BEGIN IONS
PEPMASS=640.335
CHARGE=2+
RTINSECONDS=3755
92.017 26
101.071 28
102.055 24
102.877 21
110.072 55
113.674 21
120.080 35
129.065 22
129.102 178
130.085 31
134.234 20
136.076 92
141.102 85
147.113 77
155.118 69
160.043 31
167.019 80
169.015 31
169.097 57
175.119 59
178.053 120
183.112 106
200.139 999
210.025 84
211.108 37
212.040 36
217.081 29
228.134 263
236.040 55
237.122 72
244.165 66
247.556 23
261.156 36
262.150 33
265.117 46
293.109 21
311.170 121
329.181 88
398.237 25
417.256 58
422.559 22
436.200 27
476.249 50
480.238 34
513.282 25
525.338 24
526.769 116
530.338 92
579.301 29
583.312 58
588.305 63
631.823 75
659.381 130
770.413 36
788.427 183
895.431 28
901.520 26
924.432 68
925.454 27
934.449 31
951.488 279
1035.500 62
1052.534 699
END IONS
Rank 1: NITYEELRNK [confident, 99%]
Matched intensity: 70%
Bond coverage: 9 of 9
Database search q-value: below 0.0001
From protein: OCIA domain-containing protein 1 (OCIAD1, Q9NX40)
Measured neutral mass: 1278.655 Da
Order taken from the database: none
Peak labels: 102.06 is immonium E | 129.10 is y1-H2O | 130.09 is y1-NH3 | 136.08 is immonium Y | 147.11 is y1 | 200.14 is a2 | 211.11 is b2-NH3 | 228.13 is b2 | 237.12 is internal TY-CO | 261.16 is y2 | 265.12 is internal TY | 311.17 is b3-H2O | 329.18 is b3 | 417.26 is y3 | 476.25 is y7++ | 526.77 is y8++ | 530.34 is y4 | 583.31 is y9++ | 631.82 is p-NH3++ | 659.38 is y5 | 770.41 is y6-H2O | 788.43 is y6 | 951.49 is y7 | 1035.50 is y8-NH3 | 1052.53 is y8

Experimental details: The study covers Homo sapiens and Mus musculus. The peptides result from digestion with trypsin. MS used: Q Exactive.